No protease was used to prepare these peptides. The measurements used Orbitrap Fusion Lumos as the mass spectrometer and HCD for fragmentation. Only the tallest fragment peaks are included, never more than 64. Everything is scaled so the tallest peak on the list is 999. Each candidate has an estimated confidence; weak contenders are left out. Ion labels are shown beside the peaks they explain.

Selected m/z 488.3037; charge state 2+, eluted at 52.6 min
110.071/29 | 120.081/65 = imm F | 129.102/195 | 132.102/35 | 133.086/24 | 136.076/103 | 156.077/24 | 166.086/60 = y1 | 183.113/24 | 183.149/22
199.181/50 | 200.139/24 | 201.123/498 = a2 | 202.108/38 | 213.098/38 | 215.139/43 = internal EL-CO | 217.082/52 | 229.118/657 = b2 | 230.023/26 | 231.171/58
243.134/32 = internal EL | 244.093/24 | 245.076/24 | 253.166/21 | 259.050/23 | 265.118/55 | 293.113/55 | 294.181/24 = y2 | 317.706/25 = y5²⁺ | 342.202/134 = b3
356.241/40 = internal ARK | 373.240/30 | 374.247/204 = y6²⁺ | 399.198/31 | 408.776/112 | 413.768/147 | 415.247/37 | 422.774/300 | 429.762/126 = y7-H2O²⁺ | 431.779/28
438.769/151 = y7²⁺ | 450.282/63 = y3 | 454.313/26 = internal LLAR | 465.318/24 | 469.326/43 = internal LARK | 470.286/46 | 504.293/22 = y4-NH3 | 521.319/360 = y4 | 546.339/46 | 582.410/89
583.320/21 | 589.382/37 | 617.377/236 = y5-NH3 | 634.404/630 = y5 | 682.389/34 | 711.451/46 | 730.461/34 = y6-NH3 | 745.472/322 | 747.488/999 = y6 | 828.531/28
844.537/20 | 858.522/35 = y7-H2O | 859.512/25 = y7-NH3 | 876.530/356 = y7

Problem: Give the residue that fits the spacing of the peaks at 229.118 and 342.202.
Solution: A difference of 113.084 is observed; it matches leucine or isoleucine (L/I), residue mass 113.084.

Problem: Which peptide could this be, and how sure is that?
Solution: VELLARKF
Chance of being right: 0.99
Next best: none found

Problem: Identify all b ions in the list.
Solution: b2 and b3.

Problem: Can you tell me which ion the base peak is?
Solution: The peak at m/z 747.488 is the ion y6, which here means the last 6 residues (LLARKF), charge 1+.

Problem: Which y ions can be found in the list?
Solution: y1, y2, y3, y4, y5, y6 and y7.